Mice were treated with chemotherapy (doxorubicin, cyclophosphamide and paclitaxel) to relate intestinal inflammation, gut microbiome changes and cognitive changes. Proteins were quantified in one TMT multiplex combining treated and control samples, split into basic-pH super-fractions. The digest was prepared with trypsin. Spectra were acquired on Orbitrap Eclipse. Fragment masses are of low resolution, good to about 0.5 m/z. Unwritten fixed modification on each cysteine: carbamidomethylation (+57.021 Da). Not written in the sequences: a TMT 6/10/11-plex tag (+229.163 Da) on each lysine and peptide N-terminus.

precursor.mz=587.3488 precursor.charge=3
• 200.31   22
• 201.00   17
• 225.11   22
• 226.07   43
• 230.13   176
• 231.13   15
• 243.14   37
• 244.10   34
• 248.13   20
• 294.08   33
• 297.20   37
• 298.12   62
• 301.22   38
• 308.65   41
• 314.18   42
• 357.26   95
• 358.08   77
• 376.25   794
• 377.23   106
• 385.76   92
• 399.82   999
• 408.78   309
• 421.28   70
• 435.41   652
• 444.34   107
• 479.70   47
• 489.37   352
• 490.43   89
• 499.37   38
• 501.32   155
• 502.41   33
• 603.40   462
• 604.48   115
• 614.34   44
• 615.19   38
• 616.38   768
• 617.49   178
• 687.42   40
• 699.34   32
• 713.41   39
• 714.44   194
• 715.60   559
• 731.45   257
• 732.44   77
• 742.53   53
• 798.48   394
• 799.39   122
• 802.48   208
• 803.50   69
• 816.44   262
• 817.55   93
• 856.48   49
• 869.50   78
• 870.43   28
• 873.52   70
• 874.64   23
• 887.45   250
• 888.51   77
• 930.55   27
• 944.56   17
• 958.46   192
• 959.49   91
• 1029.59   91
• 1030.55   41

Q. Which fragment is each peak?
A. {"301.22": "b1", "376.25": "y1", "377.23": "y1 13C", "399.82": "b6-H2O++", "408.78": "b6++", "435.41": "b7-H2O++", "444.34": "b7++", "489.37": "y2", "490.43": "y2 13C", "501.32": "b3", "502.41": "b3 13C", "603.40": "y3", "604.48": "y3 13C", "616.38": "b4", "617.49": "b4 13C", "713.41": "y4-H2O", "714.44": "y4-NH3", "715.60": "b5", "731.45": "y4", "732.44": "y4 13C", "798.48": "b6-H2O", "799.39": "b6-H2O 13C", "802.48": "y5", "803.50": "y5 13C", "816.44": "b6", "817.55": "b6 13C", "856.48": "y6-NH3", "869.50": "b7-H2O", "870.43": "b7-H2O 13C", "873.52": "y6", "874.64": "y6 13C", "887.45": "b7", "888.51": "b7 13C", "944.56": "y7", "958.46": "b8", "959.49": "b8 13C", "1029.59": "b9", "1030.55": "b9 13C"}

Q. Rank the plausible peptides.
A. ASIDVTAAAQNIK
Certainty: high, 99%